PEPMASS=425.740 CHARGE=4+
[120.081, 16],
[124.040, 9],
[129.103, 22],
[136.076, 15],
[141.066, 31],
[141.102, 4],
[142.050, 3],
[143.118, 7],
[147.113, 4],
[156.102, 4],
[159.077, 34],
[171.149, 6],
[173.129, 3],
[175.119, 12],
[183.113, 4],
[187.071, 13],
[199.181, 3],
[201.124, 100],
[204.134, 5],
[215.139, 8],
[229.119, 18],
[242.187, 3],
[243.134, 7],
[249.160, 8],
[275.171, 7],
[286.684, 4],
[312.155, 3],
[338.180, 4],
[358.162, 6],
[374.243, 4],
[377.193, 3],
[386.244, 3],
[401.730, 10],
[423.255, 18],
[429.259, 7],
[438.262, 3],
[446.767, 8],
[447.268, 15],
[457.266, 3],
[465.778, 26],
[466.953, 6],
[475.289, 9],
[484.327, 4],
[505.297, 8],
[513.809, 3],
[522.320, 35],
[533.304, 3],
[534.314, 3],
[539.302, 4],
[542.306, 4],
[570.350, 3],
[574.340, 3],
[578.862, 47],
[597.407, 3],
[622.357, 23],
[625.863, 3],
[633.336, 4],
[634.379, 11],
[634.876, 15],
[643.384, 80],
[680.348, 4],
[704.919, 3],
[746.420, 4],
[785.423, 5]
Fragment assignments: 201.124 [int(DI-CO)], 643.384 [y10 2+], 578.862 [y9 2+], 522.320 [y8 2+], 159.077 [a2], 465.778 [y7 2+], 229.119 [int(DI)], 634.876 [y10-NH3 2+], 187.071 [b2], 175.119 [y1], 634.379 [y10-H2O 2+], 401.730 [y6 2+], 215.139 [int(IE-CO)], 505.297 [y12 3+], 429.259 [y10 3+], 243.134 [int(IE)], 358.162 [int(EDI)], 466.953 [y11 3+], 785.423 [y6-NH3], 286.684 [y4 2+], 457.266 [y7-NH3 2+], 386.244 [y9 3+], 242.187 [int(LK)], 513.809 [y8-NH3 2+], 570.350 [y9-NH3 2+]
Top candidate: GEDIELLKTELQRR (secure, 99%)
Formula: C72H126N22O25; Theoretical neutral mass: 1698.9264 Da; Matched intensity: 62%; Backbone bonds with an ion: 9 of 13; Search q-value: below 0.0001; Precursor neutral mass: 1698.931 Da; Residues the ladder does not order: G1-E2, T9-E10, L11-R13

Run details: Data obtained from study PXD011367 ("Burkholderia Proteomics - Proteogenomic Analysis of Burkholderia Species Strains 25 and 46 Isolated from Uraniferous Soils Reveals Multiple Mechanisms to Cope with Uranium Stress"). The sample originates from Burkholderia sp. H5.7(2011). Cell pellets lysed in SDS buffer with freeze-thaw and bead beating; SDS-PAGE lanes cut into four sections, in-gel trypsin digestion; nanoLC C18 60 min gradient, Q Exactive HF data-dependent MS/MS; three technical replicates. Experimental condition: strain: SRS-46; genome: SAMN08567954; material: cells; treatment: uranyl nitrate; dose: 1000 µM uranium; time: 1 day; medium: 4 M medium with 0.04% yeast extract. The digest was prepared with trypsin.